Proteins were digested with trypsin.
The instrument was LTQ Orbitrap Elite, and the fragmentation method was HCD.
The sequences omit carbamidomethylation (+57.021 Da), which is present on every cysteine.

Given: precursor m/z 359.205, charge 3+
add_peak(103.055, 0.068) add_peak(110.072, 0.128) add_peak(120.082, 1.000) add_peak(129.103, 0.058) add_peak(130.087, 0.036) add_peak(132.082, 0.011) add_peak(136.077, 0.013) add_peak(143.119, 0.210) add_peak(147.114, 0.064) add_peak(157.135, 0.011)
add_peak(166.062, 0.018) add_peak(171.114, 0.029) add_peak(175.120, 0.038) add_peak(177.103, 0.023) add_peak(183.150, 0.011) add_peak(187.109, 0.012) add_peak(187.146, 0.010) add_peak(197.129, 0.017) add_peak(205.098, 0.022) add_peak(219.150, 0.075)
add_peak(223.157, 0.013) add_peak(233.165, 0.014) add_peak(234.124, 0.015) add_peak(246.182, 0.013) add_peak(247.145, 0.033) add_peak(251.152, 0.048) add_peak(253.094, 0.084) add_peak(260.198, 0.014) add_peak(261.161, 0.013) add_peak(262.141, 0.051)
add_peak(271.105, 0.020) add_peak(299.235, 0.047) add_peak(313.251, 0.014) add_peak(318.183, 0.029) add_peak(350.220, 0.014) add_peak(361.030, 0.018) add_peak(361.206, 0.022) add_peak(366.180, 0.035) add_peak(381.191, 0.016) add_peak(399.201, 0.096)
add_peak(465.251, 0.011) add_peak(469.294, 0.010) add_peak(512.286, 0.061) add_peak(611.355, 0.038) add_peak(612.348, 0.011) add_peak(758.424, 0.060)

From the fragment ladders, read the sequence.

The 3+ precursor at m/z 359.205 corresponds to a neutral mass of 1074.593 Da.

y ions read from the C-terminal end; the starting point is water plus a proton (19.018):
y1 147.114: +128.096 = K
y2 262.141: +115.027 = D
y3 399.201: +137.060 = H
y4 512.286: +113.085 = L/I
y5 611.355: +99.069 = V
y6 758.424: +147.069 = F
Difference between MH+ and the last y ion: 317.18 = a stretch of undetermined residues

Reading the b ions from the N-terminus, with a proton (1.007) as the start:
b2 205.098: +204.091 = a gap that may be F + G (this step gives no order)
b3 318.183: +113.085 = L/I
b4 465.251: +147.068 = F

Result: {204.091}LFVLHDK, incomplete where a mass is shown. Read L as L or I.

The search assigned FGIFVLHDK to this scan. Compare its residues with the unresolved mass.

204.091 Da is FG, whose residues add up to 204.090.
Its calculated mass is 1074.586 Da, and the precursor gives 1074.593.

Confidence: near certain
Peak labels:
110.07: imm(H)
120.08: imm(F)
129.10: y(1)-H2O
130.09: y(1)-NH3
143.12: int. GI-CO
147.11: y(1)
171.11: int. GI
177.10: a(2)
205.10: b(2)
219.15: int. FV-CO
223.16: int. LH-CO
233.17: int. IF-CO
247.15: int. FV
251.15: int. LH
253.09: int. HD
261.16: int. IF
262.14: y(2)
318.18: b(3)
350.22: int. VLH
366.18: int. LHD
381.19: y(3)-H2O
399.20: y(3)
465.25: b(4)
512.29: y(4)
611.36: y(5)
758.42: y(6)